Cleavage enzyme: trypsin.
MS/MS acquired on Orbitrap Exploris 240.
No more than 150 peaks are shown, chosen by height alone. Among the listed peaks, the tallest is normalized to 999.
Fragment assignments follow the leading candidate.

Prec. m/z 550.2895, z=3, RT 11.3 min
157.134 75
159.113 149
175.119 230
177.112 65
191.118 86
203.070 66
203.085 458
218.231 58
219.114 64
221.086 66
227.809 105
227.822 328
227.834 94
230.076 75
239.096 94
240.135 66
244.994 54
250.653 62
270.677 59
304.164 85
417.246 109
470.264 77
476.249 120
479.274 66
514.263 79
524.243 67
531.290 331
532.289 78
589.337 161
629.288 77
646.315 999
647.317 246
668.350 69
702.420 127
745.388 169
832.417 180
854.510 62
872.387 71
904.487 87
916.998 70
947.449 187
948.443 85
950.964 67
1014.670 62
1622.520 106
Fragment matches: 175.119 = y1 | 304.164 = y2 | 417.246 = y3 | 531.290 = y4 | 646.315 = y5 | 745.388 = y6 | 832.417 = y7 | 947.449 = y8 | 219.114 = b2 | 476.249 = b4 | 589.337 = b5 | 702.420 = b6 | 904.487 = b8 | 514.263 = y4-NH3 | 629.288 = y5-NH3 | 191.118 = a2 | 230.076 = int(DN) | 532.289 = y4 isotope | 647.317 = y5 isotope
First choice: FAKELLDSVDNLER (confidence 0.99)
Calculated mass: 1647.8468 Da
Mass error: -0.1 ppm
Neutral mass: 1647.847 Da